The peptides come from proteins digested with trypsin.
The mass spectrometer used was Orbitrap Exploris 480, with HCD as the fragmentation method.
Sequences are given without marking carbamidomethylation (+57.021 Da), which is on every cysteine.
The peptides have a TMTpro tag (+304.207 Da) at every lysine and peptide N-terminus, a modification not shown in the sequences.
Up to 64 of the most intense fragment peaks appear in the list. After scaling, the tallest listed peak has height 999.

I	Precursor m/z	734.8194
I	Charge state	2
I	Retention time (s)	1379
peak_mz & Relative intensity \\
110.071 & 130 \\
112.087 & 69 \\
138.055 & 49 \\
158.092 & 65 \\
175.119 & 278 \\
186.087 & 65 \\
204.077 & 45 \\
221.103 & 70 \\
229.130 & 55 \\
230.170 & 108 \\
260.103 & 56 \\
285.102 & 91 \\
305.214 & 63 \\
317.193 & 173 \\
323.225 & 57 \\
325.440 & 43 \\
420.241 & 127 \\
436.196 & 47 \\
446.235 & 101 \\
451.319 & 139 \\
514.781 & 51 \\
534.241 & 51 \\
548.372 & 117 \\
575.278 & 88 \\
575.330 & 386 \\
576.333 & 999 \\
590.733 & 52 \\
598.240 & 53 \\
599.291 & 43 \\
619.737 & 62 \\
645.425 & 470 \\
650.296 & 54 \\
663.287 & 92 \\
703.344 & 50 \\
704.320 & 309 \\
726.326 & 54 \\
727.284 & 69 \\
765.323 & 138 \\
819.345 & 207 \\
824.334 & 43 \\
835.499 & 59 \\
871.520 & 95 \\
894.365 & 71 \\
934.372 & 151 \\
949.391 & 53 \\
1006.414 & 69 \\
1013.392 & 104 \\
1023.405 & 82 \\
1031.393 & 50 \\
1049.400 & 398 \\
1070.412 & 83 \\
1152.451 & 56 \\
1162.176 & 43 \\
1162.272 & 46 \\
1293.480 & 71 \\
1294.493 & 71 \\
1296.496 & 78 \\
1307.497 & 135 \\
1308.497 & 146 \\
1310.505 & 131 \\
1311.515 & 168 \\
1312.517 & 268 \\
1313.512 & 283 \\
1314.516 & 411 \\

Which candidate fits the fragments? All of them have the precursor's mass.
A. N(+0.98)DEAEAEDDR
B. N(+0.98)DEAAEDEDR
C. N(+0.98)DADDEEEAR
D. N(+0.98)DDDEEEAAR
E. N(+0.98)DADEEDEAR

Answer: D

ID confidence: 0.99
Interpreted peaks:
112.087: imm. R-NH3
158.092: y1-NH3
175.119: y1
229.130: y2-NH3
305.214: whole tag
317.193: y3
420.241: b1
446.235: y4
575.278: y5
650.296: b3
704.320: y6
765.323: b4
819.345: y7
894.365: b5
934.372: y8
1023.405: b6
1031.393: y9-H2O
1049.400: y9
1152.451: b7